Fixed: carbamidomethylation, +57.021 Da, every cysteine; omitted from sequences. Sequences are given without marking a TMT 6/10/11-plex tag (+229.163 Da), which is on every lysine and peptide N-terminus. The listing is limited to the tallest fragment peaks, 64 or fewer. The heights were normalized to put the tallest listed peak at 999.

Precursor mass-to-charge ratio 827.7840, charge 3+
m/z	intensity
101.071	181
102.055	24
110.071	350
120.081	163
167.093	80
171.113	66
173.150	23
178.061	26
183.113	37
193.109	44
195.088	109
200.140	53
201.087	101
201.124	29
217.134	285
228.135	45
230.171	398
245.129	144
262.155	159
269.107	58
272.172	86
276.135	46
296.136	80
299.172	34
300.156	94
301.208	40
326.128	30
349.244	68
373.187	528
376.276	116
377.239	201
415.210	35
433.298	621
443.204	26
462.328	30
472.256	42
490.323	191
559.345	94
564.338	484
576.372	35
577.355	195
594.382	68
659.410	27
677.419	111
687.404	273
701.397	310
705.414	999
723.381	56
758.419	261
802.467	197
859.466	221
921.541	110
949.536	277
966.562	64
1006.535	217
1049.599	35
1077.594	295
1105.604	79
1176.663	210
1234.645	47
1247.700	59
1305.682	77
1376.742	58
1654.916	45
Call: FLSQPFQVAEVFTGHMGK (0.99)
PTMs: only the fixed ones
Elemental formula: C110[13C]8H179N25[15N]2O29S
Bond coverage: 17 of 17
Precursor neutral mass: 2480.330 Da
Order not fixed by the main ion series: none
Matched peaks:
b4	705.41
y2	433.30
int(QPF)	373.19
y3	564.34
cleaved tag	230.17
imm H	110.07
y4	701.40
b7	1077.59
int(PF-CO)	217.13
b6	949.54
b4-H2O	687.40
y5	758.42
y6	859.47
y7	1006.54
b8	1176.66
b1	377.24
b5	802.47
b3	577.36
b2	490.32
imm Q	101.07
imm F	120.08
int(PF)	245.13
y1	376.28
a4	677.42
a6	921.54
int(GH)	195.09
int(AE)	201.09
b3-H2O	559.35
int(VAE)	300.16
int(TGH)	296.14
int(GH-CO)	167.09
y8	1105.60
y10	1305.68
a1	349.24
int(VA)	171.11
b9	1247.70
b10	1376.74
int(HM)	269.11
int(QV-CO)	200.14
y9	1234.65
int(FQ)	276.14
int(QV)	228.14
int(PFQV)	472.26
int(LS-H2O)	183.11
a7	1049.60
int(QVA)	299.17
int(GHM)	326.13
a2	462.33
int(LS)	201.12
int(FTGH)	443.20
imm E	102.06

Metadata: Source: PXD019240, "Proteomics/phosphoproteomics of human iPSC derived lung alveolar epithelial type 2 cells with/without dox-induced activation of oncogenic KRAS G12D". Source organism: Homo sapiens. Conditions of this sample: strain: iPSC line with NKX2-1 GFP and SFTPC tdTomato reporters; material: iPSC-derived alveolar epithelial type 2 cells; genotype: doxycycline-inducible KRAS G12D in AAVS1; extract: whole proteome; tmt mix: doxycycline vs vehicle. Enzyme used for proteolysis: trypsin. Instrument = Q Exactive HF-X. These are deconvoluted peaks, so an ion of higher charge, the precursor included, can appear at its 1+ m/z.